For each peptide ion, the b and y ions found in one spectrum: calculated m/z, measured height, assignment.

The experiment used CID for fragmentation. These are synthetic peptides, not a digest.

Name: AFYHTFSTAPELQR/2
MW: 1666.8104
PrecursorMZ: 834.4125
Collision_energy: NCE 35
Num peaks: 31
303.178 2 y2
382.176 1 b3
416.262 9 y3
451.241 1 y8++
478.219 1 b8++
519.235 16 b4
545.304 2 y4
575.299 3 y10++
620.283 28 b5
642.357 86 y5
643.828 52 y11++
683.327 1 b12++
713.394 37 y6
725.360 15 y12++
747.357 1 b13++
767.351 23 b6
798.894 2 y13++
814.442 22 y7
854.383 9 b7
901.474 73 y8
955.431 8 b8
1026.468 27 b9
1048.542 100 y9
1123.521 1 b10
1149.590 85 y10
1252.563 4 b11
1286.649 10 y11
1365.647 3 b12
1449.712 2 y12
1493.706 4 b13
1596.781 1 y13

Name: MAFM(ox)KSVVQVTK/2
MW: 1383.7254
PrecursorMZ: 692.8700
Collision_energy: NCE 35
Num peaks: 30
203.085 3 b2
248.160 19 y2
337.216 1 y6++
347.229 14 y3
350.153 23 b3
406.196 3 b7++
444.779 6 y8++
455.730 4 b8++
475.287 40 y4
497.189 32 b4
518.297 22 y9++
519.759 6 b9++
569.293 10 b10++
574.356 33 y5
591.831 80 y10++
619.817 18 b11++
625.284 19 b5
627.350 44 y11++
673.424 24 y6
712.316 5 b6
760.456 100 y7
811.384 16 b7
888.551 42 y8
910.453 25 b8
1035.587 14 y9
1038.511 11 b9
1137.579 30 b10
1182.655 7 y10
1238.627 12 b11
1253.692 3 y11

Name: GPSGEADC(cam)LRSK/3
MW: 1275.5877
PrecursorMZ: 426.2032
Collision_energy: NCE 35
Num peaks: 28
147.113 1 y1
155.081 14 b2
234.145 1 y2
242.114 2 b3
252.169 1 y4++
299.135 1 b4
332.184 12 y5++
389.697 1 y6++
390.246 2 y3
425.216 1 y7++
428.178 1 b5
489.737 3 y8++
499.215 1 b6
503.330 1 y4
518.248 23 y9++
522.232 1 b10++
561.764 100 y10++
565.748 1 b11++
610.290 1 y11++
614.242 1 b7
663.361 1 y5
774.272 1 b8
778.388 1 y6
849.425 1 y7
887.356 1 b9
978.467 1 y8
1035.489 1 y9
1043.458 1 b10

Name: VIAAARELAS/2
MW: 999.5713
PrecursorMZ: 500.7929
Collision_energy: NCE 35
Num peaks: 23
177.087 8 y2
213.160 18 b2
284.197 8 b3
288.161 1 y5++
290.171 1 y3
355.234 5 b4
356.211 2 b7++
359.198 1 y7++
394.717 8 y8++
412.753 25 b8++
419.214 1 y4
426.271 5 b5
448.272 100 b9++
451.259 1 y9++
575.315 6 y5
582.372 3 b6
646.352 13 y6
711.415 5 b7
717.389 14 y7
788.426 65 y8
824.499 41 b8
895.536 9 b9
901.510 1 y9